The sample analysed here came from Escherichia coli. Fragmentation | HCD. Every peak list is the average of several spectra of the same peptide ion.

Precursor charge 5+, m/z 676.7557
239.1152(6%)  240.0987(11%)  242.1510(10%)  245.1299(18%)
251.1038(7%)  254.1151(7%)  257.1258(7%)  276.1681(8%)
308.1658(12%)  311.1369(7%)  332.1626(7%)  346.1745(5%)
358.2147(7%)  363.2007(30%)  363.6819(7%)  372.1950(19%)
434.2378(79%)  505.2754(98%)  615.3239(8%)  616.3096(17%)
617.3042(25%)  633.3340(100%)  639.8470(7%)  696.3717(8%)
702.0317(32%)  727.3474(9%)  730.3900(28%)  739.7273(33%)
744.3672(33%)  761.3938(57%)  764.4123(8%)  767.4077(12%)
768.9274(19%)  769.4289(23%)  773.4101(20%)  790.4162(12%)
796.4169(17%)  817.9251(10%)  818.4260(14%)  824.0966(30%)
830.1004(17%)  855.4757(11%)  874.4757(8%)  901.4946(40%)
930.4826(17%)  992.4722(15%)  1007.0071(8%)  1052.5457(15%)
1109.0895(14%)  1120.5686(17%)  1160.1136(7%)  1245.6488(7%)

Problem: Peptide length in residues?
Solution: Length: 31 residues.

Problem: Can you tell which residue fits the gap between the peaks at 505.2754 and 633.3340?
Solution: With a residue mass of 128.0586, glutamine (Q) matches the gap of 128.0586.

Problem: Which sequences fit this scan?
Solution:
1. YSVLEREDKPTTSKPGAPFITSTLQQAASTR, probability 99%

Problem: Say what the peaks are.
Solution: 242.1510 int. LQ | 245.1299 int. PF | 251.1038 b2 | 257.1258 int. QQ | 276.1681 y2 | 308.1658 y6-H2O++ | 332.1626 b3-H2O | 346.1745 y3-NH3 | 358.2147 int. PFI | 363.2007 y3 | 372.1950 y7-H2O++ | 434.2378 y4 | 505.2754 y5 | 615.3239 y6-H2O | 616.3096 y6-NH3 | 633.3340 y6 | 702.0317 b19+++ | 730.3900 b6-H2O | 739.7273 b20+++ | 744.3672 y7-NH3 | 761.3938 y7 | 773.4101 b21+++ | 817.9251 b14++ | 818.4260 b14++ M+1 | 874.4757 y8 | 930.4826 b17++ | 992.4722 b8 | 1052.5457 b19++ | 1109.0895 b20++ | 1120.5686 b9

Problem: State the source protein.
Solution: DNA topoisomerase 1 (topA, P06612), residues 266 to 296.

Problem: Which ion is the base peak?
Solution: The peak at m/z 633.3340 is assigned to y6, which represents the last 6 residues (QAASTR), charge 1+.

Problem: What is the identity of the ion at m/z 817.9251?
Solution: m/z: 817.9251 | Ion: b14++ | Description: the first 14 residues (YSVLEREDKPTTSK), charge 2+